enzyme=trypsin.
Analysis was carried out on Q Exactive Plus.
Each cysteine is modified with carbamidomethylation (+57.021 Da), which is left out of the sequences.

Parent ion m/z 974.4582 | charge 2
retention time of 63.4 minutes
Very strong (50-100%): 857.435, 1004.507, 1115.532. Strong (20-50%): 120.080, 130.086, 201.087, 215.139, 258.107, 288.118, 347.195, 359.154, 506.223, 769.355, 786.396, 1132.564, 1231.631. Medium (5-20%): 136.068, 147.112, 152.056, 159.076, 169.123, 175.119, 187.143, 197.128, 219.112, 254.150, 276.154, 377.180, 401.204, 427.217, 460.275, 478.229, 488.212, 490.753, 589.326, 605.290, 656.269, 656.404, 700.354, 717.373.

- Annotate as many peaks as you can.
    147.112 y1
  276.154 y2
  347.195 y3
  460.275 y4
  589.326 y5
  717.373 y6
  215.139 b2
  401.204 b4
  130.086 y1-NH3
  786.396 y7-H3PO4
  857.435 y8-H3PO4
  1004.507 y9-H3PO4
  1132.564 y10-H3PO4
  1231.631 y11-H3PO4
  197.128 b2-H2O
  254.150 b3-H2O
  700.354 b7-H2O
  187.143 a2
  159.076 internal TG
  201.087 internal EA
  219.112 internal AF
  258.107 internal QE
  288.118 internal TGE
  359.154 internal TGEA
  120.080 imm(F)

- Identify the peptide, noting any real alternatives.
  ITGEAFVQFAS[+79.9663]QELAEK (prob. 0.99)

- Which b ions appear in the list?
  b2 and b4.

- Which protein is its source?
  Heterogeneous nuclear ribonucleoprotein F (HNRNPF, P52597), residues 151 to 167.

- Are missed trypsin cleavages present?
  No.